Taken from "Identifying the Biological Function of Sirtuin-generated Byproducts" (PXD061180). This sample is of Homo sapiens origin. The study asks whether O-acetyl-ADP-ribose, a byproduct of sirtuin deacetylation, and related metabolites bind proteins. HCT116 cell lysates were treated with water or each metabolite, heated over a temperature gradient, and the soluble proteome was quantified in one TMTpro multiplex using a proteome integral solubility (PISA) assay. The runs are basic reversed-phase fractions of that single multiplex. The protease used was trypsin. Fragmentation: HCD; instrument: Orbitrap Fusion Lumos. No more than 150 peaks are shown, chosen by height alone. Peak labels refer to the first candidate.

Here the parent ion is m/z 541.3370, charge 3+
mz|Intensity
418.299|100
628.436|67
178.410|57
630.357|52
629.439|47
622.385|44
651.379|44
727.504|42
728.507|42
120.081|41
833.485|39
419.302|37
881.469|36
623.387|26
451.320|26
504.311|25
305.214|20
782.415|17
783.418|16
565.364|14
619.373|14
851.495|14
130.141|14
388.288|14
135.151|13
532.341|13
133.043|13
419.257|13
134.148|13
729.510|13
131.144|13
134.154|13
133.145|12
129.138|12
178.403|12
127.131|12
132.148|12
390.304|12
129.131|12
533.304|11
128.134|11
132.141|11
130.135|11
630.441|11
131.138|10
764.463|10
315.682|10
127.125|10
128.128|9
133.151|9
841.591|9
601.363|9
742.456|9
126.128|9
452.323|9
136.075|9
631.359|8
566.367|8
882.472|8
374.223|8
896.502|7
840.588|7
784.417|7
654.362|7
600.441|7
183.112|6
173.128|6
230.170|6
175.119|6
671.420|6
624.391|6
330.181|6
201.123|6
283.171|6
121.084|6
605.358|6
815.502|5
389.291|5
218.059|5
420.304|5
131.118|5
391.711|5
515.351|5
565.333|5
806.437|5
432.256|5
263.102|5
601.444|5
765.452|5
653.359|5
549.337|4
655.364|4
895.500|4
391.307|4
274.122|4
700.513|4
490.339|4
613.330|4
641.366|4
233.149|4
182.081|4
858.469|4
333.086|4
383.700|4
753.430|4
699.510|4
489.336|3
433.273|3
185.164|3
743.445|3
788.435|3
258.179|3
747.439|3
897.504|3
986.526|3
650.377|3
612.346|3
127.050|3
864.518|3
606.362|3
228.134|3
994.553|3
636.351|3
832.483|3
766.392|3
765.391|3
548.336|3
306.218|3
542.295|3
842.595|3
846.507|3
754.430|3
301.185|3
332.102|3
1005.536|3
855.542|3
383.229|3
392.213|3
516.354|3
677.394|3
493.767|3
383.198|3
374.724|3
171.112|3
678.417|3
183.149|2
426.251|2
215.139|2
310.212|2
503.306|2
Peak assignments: 451.32 = y1, 565.36 = y2, 622.39 = y3, 782.42 = y4, 391.71 = y4++, 895.50 = y5, 418.30 = b1, 515.35 = b2, 628.44 = b3, 727.50 = b4, 840.59 = b5, 548.34 = y2-NH3, 605.36 = y3-NH3, 765.39 = y4-NH3, 383.20 = y4-NH3++, 390.30 = a1, 600.44 = a3, 699.51 = a4, 310.21 = int(PIV), 332.10 = int(C(cam)GN), 133.04 = immonium C(cam), 305.21 = whole tag, 126.13 = reporter, 127.13 = reporter, 127.13 = reporter, 128.13 = reporter, 128.13 = reporter, 129.13 = reporter, 129.14 = reporter, 130.14 = reporter, 130.14 = reporter, 131.14 = reporter, 131.14 = reporter, 132.14 = reporter, 132.15 = reporter, 133.15 = reporter, 133.15 = reporter, 134.15 = reporter, 134.15 = reporter, 135.15 = reporter, 306.22 = whole tag 13C, 391.31 = a1 13C, 392.21 = y4++ 13C, 419.30 = b1 13C, 420.30 = b1 13C2, 452.32 = y1 13C, 516.35 = b2 13C, 566.37 = y2 13C, 601.44 = a3 13C, 606.36 = y3-NH3 13C, 623.39 = y3 13C, 624.39 = y3 13C2, 629.44 = b3 13C, 630.44 = b3 13C2, 783.42 = y4 13C, 784.42 = y4 13C2
Interpretation: (tmtpro)-IPIVLC(cam)GNK(tmtpro) (0.99)
Modified residues: a TMTpro tag on the N-terminus, carbamidomethylation on C6 and a TMTpro tag on K9
Precursor mass error: +0.6 ppm
Intensity explained: 51%
Bonds covered: 8 of 8
Source protein: GTP-binding nuclear protein Ran (RAN, P62826)
Species: Homo sapiens
Measured neutral mass: 1620.989 Da
Order not fixed by the main ion series: none